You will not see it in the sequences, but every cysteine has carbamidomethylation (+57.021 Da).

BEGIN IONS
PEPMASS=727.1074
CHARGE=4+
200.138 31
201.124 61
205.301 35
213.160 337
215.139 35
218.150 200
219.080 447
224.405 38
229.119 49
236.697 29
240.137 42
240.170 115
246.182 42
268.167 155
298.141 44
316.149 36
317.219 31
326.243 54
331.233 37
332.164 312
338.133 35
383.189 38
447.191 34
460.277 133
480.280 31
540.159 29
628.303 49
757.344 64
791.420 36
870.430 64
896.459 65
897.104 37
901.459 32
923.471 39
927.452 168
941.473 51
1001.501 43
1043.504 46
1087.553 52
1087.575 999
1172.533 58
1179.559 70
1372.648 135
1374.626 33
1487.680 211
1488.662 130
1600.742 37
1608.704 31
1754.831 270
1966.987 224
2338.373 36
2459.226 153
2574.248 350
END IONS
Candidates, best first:
- M[+15.9949]ALDSLEELSVDRVEDIRDQDELAK (prob. 0.90)
Neutral mass: 2904.400 Da
Peaks accounted for: y2 218.150, y3 331.233, y4 460.277, y9 1087.575, y21 2459.226, y22 2574.248, b2 219.080, b3 332.164, b4 447.191, y2-H2O 200.138, y2-NH3 201.124, b3-CH4SO 268.167, internal-LD 229.119, internal-LDS-H2O 298.141, internal-LDS 316.149

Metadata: Sampled organism(s): Verticillium dahliae JR2. Mycelium grown 72 h in potato dextrose medium; lysate GFP-Trap pull-down, glycine elution, chloroform-methanol precipitation, RapiGest, trypsin digestion, StageTip cleanup; nanoLC on PepMap C18 50 cm column, Q Exactive HF, HCD, label-free quantification. Sample conditions: strain: JR2; material: mycelium; medium: potato dextrose medium; time: 72 h growth; extract: GFP-Trap affinity pull-down. Proteolysis was carried out with trypsin. Instrument: Q Exactive HF. The software merged each recognised isotope cluster into one peak at charge 1.